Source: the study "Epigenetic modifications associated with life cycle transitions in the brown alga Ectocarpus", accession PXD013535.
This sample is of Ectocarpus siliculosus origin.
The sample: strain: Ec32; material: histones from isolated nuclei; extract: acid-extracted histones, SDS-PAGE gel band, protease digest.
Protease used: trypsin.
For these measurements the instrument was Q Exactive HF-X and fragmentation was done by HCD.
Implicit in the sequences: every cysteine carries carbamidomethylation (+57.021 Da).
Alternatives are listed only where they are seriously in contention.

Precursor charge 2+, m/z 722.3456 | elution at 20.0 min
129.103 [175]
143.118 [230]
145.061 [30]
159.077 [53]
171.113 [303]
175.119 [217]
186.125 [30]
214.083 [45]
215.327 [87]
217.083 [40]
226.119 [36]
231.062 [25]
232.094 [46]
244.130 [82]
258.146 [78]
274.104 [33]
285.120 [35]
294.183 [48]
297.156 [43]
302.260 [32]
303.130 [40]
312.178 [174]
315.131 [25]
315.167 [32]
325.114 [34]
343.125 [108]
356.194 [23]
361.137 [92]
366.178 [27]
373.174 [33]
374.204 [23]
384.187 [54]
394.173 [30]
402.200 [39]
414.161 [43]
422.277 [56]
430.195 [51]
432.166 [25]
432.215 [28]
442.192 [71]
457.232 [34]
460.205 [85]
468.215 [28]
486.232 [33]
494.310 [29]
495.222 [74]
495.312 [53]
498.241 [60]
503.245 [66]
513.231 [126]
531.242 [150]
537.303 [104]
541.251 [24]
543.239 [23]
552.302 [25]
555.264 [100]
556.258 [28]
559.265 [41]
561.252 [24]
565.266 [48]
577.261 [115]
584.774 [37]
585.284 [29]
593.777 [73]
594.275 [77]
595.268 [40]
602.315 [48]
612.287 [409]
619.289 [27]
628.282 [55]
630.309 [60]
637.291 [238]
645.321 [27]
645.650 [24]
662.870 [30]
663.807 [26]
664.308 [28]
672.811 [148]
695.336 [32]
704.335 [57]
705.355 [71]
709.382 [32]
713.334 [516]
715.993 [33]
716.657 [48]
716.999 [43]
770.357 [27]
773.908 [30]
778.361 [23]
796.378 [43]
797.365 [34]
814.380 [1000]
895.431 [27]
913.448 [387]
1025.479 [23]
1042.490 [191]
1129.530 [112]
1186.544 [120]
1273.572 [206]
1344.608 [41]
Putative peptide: VASGSEVTTGGGEHR
Assignment confidence: 0.99
Modifications: none
Molecular formula: C57H94N20O24
Calculated mass: 1442.6750 Da
Error: +1.2 ppm
Intensity explained: 72%
Bond coverage: 13 of 14
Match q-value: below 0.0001
Source protein: K Homology domain-containing protein (Esi_0037_0044, D8LLL1)
Species: Ectocarpus siliculosus
Measured neutral mass: 1442.677 Da
Residues whose order the peaks leave open: G12-E13
Explained peaks:
a2	143.118
SG internal	145.061
AS internal	159.077
b2	171.113
y1	175.119
SGS-H2O internal	214.083
SE internal	217.083
SGS internal	232.094
b3	258.146
GSE internal	274.104
b4-H2O	297.156
ASGS internal	303.130
y2	312.178
b4	315.167
SGSE internal	361.137
GSEV internal	373.174
a5	374.204
b5-H2O	384.187
b5	402.200
y9²⁺	457.232
y4	498.241
a6	503.245
b6-H2O	513.231
b6	531.242
y5	555.264
y11-H2O²⁺	556.258
y11²⁺	565.266
y12-H2O²⁺	584.774
y12²⁺	593.777
y6-H2O	594.275
a7	602.315
y6	612.287
y13-H2O²⁺	628.282
b7	630.309
y13²⁺	637.291
y14-H2O²⁺	663.807
y14-H2O²⁺+i	664.308
y14²⁺	672.811
y7	713.334
y8-H2O	796.378
y8-NH3	797.365
y8	814.380
y9-H2O	895.431
y9	913.448
y10	1042.490
y11	1129.530
y12	1186.544
y13	1273.572
y14	1344.608